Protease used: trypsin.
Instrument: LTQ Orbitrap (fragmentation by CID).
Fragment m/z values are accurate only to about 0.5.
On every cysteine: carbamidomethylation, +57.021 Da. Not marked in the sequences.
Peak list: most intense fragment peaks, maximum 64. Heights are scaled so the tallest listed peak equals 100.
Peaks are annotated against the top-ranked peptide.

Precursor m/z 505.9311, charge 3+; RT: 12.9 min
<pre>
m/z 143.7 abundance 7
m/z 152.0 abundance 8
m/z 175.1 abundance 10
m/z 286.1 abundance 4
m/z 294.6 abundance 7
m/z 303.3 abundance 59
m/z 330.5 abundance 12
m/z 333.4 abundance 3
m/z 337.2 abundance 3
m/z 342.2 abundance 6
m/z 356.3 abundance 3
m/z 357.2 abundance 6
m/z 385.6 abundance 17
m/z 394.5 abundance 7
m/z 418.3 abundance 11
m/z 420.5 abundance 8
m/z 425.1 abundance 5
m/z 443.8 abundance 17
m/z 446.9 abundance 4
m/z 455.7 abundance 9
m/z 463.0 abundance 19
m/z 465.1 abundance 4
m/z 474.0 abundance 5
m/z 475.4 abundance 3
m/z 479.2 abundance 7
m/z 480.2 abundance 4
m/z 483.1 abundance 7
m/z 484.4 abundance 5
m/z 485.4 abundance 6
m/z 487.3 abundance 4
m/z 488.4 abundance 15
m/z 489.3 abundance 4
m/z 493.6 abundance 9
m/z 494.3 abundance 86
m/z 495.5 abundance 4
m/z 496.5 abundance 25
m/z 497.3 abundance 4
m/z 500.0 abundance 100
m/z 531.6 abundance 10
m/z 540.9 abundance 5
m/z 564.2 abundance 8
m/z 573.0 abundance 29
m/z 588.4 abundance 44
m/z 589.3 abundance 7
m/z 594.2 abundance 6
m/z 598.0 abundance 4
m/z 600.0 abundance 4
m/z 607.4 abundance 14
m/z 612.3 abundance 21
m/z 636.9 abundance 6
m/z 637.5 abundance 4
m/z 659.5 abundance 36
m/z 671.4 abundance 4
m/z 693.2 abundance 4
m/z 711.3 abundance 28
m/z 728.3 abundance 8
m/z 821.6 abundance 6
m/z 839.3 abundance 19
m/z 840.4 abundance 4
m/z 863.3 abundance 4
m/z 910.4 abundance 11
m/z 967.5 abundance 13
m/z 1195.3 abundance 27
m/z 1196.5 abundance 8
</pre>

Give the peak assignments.
175.1 -> y1, 303.3 -> y2, 330.5 -> y6++, 356.3 -> b6-H2O++, 394.5 -> y7++, 418.3 -> y3, 443.8 -> y8++, 455.7 -> b8-H2O++, 463.0 -> y12+++, 493.6 -> b9++, 500.0 -> parent-H2O+++, 531.6 -> y4, 540.9 -> b10-H2O++, 573.0 -> y10++, 588.4 -> y5, 589.3 -> y5 isotope, 607.4 -> b11++, 612.3 -> b5-H2O, 636.9 -> y11++, 659.5 -> y6, 671.4 -> b12++, 967.5 -> b9-H2O

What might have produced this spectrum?
ENKEEVQAGLDKR
Conf.: 0.99
Lower-ranked matches: nothing close

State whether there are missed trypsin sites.
The peptide has 2, after K3 and K12.

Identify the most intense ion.
Peak at m/z 500.0, assigned parent-H2O+++: the whole peptide after loss of water.